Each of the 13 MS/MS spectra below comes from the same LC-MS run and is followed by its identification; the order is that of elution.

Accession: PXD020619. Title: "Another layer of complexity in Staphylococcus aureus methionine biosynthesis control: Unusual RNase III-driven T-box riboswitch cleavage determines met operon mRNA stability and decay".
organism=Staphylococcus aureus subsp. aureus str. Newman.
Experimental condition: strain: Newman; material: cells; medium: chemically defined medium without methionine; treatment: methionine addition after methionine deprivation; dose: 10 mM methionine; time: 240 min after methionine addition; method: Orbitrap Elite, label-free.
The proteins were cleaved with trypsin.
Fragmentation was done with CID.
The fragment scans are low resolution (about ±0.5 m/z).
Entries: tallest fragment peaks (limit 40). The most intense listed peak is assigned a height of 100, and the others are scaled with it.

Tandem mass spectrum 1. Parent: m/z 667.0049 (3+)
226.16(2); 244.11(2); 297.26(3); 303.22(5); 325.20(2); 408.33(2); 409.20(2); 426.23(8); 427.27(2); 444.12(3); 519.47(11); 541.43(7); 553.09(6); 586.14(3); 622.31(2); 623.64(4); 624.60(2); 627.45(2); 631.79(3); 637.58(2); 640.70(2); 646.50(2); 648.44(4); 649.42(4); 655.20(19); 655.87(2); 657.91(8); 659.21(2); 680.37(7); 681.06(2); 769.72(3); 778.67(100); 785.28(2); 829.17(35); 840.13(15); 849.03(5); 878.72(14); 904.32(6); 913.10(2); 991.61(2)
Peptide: ENVTPVYDRHELNEKR (firm)
Mods: none
Intensity explained: 70%
Bond coverage: 6 of 15
Protein match: 4-hydroxy-tetrahydrodipicolinate reductase (dapB, A6QGU7)
Organism: Staphylococcus aureus
Neutral mass: 1997.993 Da
Peak annotations:
mz,ion
244.11,b(2)
303.22,y(2)
325.20,b(3)-H2O
426.23,b(4)-H2O
444.12,b(4)
519.47,y(12)+++
586.14,y(14)+++
622.31,b(6)-H2O
659.21,y(5)
680.37,y(10)++
778.67,y(12)++
829.17,y(13)++
840.13,b(14)-H2O++
849.03,b(14)++
878.72,y(14)++

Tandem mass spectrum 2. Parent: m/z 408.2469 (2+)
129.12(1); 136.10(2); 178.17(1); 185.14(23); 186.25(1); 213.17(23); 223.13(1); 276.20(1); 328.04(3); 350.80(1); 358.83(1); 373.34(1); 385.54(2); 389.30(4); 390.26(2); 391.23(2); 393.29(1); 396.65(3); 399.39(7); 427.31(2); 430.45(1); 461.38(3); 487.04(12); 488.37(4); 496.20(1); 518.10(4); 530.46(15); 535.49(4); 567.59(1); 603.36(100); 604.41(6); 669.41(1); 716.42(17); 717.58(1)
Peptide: VLDVIEK (firm)
Mods: none
Intensity explained: 73%
Bond coverage: 6 of 6
Protein match: thioredoxin-dependent peroxiredoxin (NWMN_1755, A0A0H3K9A6)
Organism: Staphylococcus aureus
Neutral mass: 814.479 Da
Peak annotations:
mz,ion
185.14,a(2)
213.17,b(2)
276.20,y(2)
389.30,y(3)
390.26,y(3) isotope
427.31,b(4)
488.37,y(4)
603.36,y(5)
604.41,y(5) isotope
669.41,b(6)
716.42,y(6)
717.58,y(6) isotope

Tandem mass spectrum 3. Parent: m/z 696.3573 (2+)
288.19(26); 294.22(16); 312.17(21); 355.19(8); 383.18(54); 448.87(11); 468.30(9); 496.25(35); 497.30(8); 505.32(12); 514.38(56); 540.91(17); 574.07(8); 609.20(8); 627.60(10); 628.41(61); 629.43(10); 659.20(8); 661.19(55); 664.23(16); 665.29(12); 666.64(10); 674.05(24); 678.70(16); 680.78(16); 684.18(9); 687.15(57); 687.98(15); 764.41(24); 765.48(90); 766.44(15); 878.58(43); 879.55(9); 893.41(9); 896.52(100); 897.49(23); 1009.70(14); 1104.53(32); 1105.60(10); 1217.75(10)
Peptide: [Gln->pyro-Glu]-QTVAIMHNPEIR (firm)
Mods: cyclisation to pyroglutamate on the N-terminus
Intensity explained: 77%
Bond coverage: 8 of 11
Protein match: 2-dehydropantoate 2-reductase (panE, A0A0H3KJ19)
Organism: Staphylococcus aureus
Neutral mass: 1390.700 Da
Peak annotations:
mz,ion
288.19,y(2)
294.22,b(3)-H2O
312.17,b(3)
355.19,a(4)
383.18,b(4)
448.87,y(7)++
468.30,a(5)
496.25,b(5)
505.32,y(8)++
514.38,y(4)
540.91,y(9)++
628.41,y(5)
629.43,y(5) isotope
687.15,p-H2O++
764.41,b(7)
765.48,y(6)
766.44,y(6) isotope
878.58,b(8)
879.55,b(8) isotope
896.52,y(7)
897.49,y(7) isotope
1009.70,y(8)
1104.53,b(10)
1105.60,b(10) isotope
1217.75,b(11)

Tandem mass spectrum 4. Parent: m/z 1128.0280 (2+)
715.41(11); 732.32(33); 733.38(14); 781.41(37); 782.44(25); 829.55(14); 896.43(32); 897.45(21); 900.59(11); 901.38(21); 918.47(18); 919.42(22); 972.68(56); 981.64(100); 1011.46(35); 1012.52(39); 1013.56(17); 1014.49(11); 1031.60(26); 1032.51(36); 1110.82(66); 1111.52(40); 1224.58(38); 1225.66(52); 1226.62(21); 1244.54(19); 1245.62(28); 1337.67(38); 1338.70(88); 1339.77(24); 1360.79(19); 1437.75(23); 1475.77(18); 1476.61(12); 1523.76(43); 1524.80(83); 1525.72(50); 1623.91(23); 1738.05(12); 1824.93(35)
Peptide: YMHSNVSVLNVDDYENSIR (good)
Mods: none
Intensity explained: 29%
Bond coverage: 6 of 18
Protein match: Glutamyl-aminopeptidase (NWMN_2354, A0A0H3KEZ7)
Organism: Staphylococcus aureus
Neutral mass: 2254.041 Da
Peak annotations:
mz,ion
715.41,b(6)-NH3
732.32,b(6)
733.38,b(6) isotope
781.41,y(6)
896.43,y(7)
897.45,y(7) isotope
901.38,b(8)-NH3
918.47,b(8)
1011.46,y(8)
1031.60,b(9)
1224.58,y(10)
1244.54,b(11)
1337.67,y(11)
1523.76,y(13)

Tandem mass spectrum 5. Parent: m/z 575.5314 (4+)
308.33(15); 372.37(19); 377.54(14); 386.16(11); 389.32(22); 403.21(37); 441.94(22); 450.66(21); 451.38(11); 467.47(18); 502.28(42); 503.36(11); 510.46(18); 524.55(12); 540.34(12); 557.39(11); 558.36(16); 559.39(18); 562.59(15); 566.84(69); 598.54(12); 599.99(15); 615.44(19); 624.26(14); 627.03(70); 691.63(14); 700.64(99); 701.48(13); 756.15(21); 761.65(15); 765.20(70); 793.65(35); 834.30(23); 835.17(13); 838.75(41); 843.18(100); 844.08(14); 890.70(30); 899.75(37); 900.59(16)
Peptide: QMHNIFEFGTDHGAVLVNNR (good)
Mods: none
Intensity explained: 67%
Bond coverage: 9 of 19
Protein match: Tyrosine--tRNA ligase (tyrS, A6QHR2)
Organism: Staphylococcus aureus
Neutral mass: 2298.096 Da
Peak annotations:
mz,ion
308.33,y(5)++
386.16,b(6)++ or y(3)-NH3
403.21,y(3)
450.66,b(7)++
467.47,y(13)+++
502.28,y(4)
503.36,y(4) isotope
510.46,y(14)+++
524.55,b(8)++
562.59,b(15)+++
598.54,y(11)++
615.44,y(5)
624.26,b(5)
627.03,y(12)++
700.64,y(13)++
765.20,y(14)++
793.65,b(14)++
838.75,y(15)++
843.18,b(15)++
890.70,b(16)-H2O++
899.75,b(16)++

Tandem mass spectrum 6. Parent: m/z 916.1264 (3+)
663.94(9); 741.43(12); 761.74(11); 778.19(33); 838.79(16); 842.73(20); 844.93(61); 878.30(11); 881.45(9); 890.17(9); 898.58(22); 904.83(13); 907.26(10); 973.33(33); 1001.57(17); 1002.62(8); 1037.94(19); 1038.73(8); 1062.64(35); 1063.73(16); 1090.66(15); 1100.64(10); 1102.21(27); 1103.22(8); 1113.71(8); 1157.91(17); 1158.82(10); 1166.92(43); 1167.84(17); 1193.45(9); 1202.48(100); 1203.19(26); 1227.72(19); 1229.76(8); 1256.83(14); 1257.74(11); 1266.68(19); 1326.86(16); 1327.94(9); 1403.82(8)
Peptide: NTKAEEEPTILNSEKPEENWLFK (good)
Mods: none
Intensity explained: 44%
Bond coverage: 8 of 22
Protein match: Glycine cleavage system H-like protein (SAV0324, A0A0H3JT43)
Organism: Staphylococcus aureus
Neutral mass: 2745.357 Da
Peak annotations:
mz,ion
778.19,y(19)+++
878.30,y(22)+++
881.45,b(8)-H2O
973.33,y(16)++
1037.94,y(17)++
1062.64,y(8)
1063.73,y(8) isotope
1102.21,y(18)++
1113.71,b(10)
1166.92,y(19)++
1202.48,y(20)++

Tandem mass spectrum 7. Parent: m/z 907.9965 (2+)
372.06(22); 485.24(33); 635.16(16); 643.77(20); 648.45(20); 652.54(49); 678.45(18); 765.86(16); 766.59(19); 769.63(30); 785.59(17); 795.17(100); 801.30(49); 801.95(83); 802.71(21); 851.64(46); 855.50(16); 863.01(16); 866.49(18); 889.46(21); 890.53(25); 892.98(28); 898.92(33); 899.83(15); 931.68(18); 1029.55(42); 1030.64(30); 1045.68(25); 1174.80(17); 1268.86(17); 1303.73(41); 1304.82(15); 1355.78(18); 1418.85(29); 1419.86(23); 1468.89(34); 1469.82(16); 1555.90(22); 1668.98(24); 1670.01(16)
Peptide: ILGIDEENERVSLSIK (firm)
Mods: none
Intensity explained: 57%
Bond coverage: 13 of 15
Protein match: Small ribosomal subunit protein bS1 (rpsA, Q99U14)
Organism: Staphylococcus aureus
Neutral mass: 1813.978 Da
Peak annotations:
mz,ion
635.16,b(11)++
652.54,y(11)++
678.45,b(12)++
766.59,y(13)++
785.59,y(7)-NH3
795.17,y(14)++
851.64,y(15)++
866.49,b(8)-H2O
898.92,p-H2O++
931.68,y(8)
1045.68,y(9)
1174.80,y(10)
1268.86,b(11)
1303.73,y(11)
1304.82,y(11) isotope
1355.78,b(12)
1418.85,y(12)
1419.86,y(12) isotope
1468.89,b(13)
1469.82,b(13) isotope
1555.90,b(14)
1668.98,b(15)
1670.01,b(15) isotope

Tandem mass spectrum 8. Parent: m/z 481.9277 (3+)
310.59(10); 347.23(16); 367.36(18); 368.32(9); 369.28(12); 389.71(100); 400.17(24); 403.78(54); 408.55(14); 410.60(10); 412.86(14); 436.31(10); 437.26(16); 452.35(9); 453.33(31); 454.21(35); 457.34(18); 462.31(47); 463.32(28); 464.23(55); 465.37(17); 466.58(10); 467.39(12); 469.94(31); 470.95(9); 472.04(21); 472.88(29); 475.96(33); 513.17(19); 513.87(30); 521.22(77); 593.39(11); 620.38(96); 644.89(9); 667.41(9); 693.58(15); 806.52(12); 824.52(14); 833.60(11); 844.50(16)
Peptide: HFDIPTLVIC[Carbamidomethyl]TK (firm)
Mods: carbamidomethylation on C10
Intensity explained: 44%
Bond coverage: 5 of 11
Protein match: Probable GTP-binding protein EngB (engB, A6QHK7)
Organism: Staphylococcus aureus
Neutral mass: 1442.761 Da
Peak annotations:
mz,ion
347.23,b(6)-H2O++
367.36,y(6)++
400.17,b(3)
403.78,b(7)-H2O++
412.86,b(7)++
453.33,b(8)-H2O++
462.31,b(8)++
475.96,p-H2O+++
513.17,b(4)
521.22,y(4)
620.38,y(5)
824.52,b(7)

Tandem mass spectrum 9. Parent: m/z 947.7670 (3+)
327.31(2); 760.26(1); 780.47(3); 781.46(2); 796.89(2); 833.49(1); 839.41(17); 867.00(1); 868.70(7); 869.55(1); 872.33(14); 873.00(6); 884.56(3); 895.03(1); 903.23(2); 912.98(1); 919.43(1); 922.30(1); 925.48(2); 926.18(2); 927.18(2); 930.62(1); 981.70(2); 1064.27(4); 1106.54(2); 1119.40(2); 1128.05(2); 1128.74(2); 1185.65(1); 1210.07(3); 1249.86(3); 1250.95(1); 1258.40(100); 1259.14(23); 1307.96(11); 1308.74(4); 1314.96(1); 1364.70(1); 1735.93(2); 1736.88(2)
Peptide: INVPYQFEDGPGDHDYAYWDQAIK (good)
Mods: none
Intensity explained: 68%
Bond coverage: 5 of 23
Protein match: S-formylglutathione hydrolase (estA, A0A0H3KFB7)
Organism: Staphylococcus aureus
Neutral mass: 2840.279 Da
Peak annotations:
mz,ion
839.41,y(21)+++
868.70,y(15)++
872.33,y(22)+++
926.18,y(16)++
1064.27,y(18)++
1106.54,b(9)
1258.40,y(21)++
1307.96,y(22)++
1735.93,y(15)
1736.88,y(15) isotope

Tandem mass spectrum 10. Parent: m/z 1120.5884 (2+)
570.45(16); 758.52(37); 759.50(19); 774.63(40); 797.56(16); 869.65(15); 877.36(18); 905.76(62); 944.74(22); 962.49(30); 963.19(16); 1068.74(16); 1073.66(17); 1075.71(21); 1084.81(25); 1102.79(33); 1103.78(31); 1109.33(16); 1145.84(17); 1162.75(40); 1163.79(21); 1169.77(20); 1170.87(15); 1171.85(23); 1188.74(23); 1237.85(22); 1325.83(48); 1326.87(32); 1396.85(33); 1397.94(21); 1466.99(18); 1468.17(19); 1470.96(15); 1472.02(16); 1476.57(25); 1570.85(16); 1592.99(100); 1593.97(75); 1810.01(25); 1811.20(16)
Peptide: GFIIGC[Carbamidomethyl]PVAYSMGIGFAPVRK (firm)
Mods: carbamidomethylation on C6
Intensity explained: 56%
Bond coverage: 10 of 20
Protein match: Adenine phosphoribosyltransferase (apt, A6QHH7)
Organism: Staphylococcus aureus
Neutral mass: 2239.162 Da
Peak annotations:
mz,ion
570.45,y(5)
774.63,y(7)
869.65,y(8)-H2O
877.36,y(16)++
905.76,y(17)++
944.74,y(9)
1075.71,y(10)
1162.75,y(11)
1163.79,y(11) isotope
1325.83,y(12)
1326.87,y(12) isotope
1396.85,y(13)
1397.94,y(13) isotope
1592.99,y(15)
1593.97,y(15) isotope
1810.01,y(17)
1811.20,y(17) isotope

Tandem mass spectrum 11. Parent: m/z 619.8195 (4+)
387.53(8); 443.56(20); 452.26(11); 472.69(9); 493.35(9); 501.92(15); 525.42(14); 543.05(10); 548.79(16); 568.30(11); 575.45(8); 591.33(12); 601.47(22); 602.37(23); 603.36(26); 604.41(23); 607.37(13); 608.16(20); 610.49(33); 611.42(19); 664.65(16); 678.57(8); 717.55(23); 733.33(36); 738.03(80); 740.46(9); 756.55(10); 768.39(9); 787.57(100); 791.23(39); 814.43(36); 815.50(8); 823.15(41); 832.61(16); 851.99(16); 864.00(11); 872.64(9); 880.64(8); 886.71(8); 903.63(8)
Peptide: RLGFENGEVFREPLVEFFYK (good)
Mods: none
Intensity explained: 55%
Bond coverage: 8 of 19
Protein match: Phosphoribosylaminoimidazole-succinocarboxamide synthase (purC, A6QFS5)
Organism: Staphylococcus aureus
Neutral mass: 2475.249 Da
Peak annotations:
mz,ion
443.56,y(10)+++ or b(8)-H2O++
452.26,b(8)++
501.92,b(9)++
575.45,b(10)++ or a(5)
603.36,b(5)
664.65,y(10)++
717.55,b(6) or y(17)+++
733.33,y(5)
738.03,y(11)++
756.55,b(7)-H2O
787.57,y(12)++
823.15,b(14)++
832.61,y(6)
851.99,y(13)++
872.64,b(15)++
880.64,y(14)++
903.63,b(8)

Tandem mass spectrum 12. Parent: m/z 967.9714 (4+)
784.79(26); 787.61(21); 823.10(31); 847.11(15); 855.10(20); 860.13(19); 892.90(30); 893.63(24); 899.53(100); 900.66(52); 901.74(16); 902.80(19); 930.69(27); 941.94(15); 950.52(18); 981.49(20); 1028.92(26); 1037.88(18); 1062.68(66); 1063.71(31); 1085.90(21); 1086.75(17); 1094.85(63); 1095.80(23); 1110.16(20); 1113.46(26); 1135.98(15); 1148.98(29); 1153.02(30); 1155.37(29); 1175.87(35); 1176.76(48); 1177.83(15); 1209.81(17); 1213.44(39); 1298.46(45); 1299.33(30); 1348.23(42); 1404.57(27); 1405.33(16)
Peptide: NEYHYEATWLHEASAGTLNYEDVLYPVESVLKK (good)
Mods: none
Intensity explained: 53%
Bond coverage: 11 of 32
Protein match: Type II NADH:quinone oxidoreductase (SAV0941, Q99VE0)
Organism: Staphylococcus aureus
Neutral mass: 3867.856 Da
Peak annotations:
mz,ion
787.61,b(12)++
823.10,b(13)++
855.10,y(23)+++
899.53,y(8)
900.66,y(8) isotope
930.69,b(16)++
1037.88,b(18)++
1062.68,y(9)
1063.71,y(9) isotope
1094.85,b(19)++
1113.46,y(20)++
1148.98,y(21)++
1175.87,y(10)
1213.44,y(22)++
1298.46,b(22)++
1404.57,b(24)++

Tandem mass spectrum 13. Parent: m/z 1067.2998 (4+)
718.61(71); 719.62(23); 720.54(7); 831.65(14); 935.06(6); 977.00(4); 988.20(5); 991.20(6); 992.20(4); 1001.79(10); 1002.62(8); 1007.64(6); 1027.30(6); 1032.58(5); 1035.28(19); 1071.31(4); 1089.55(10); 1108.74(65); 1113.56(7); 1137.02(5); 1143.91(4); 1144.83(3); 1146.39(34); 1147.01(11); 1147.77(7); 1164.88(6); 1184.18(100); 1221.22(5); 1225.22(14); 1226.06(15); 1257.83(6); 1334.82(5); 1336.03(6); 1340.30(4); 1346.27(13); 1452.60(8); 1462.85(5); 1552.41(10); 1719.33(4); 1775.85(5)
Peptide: VIGFSSNEADKYDEQALLAQIRPEDLQAYGLIPEFIGR (good)
Mods: none
Intensity explained: 42%
Bond coverage: 7 of 37
Protein match: ATP-dependent Clp protease ATP-binding subunit ClpX (clpX, A6QHK8)
Organism: Staphylococcus aureus
Neutral mass: 4265.170 Da
Peak annotations:
mz,ion
718.61,y(6)
719.62,y(6) isotope
831.65,y(7)
991.20,b(18)++
1001.79,y(9)
1035.28,b(28)+++
1089.55,b(29)+++
1143.91,y(20)++
1146.39,b(31)+++
1147.01,b(21)++ or y(10)-H2O
1164.88,y(10)
1225.22,b(22)++
1452.60,b(26)++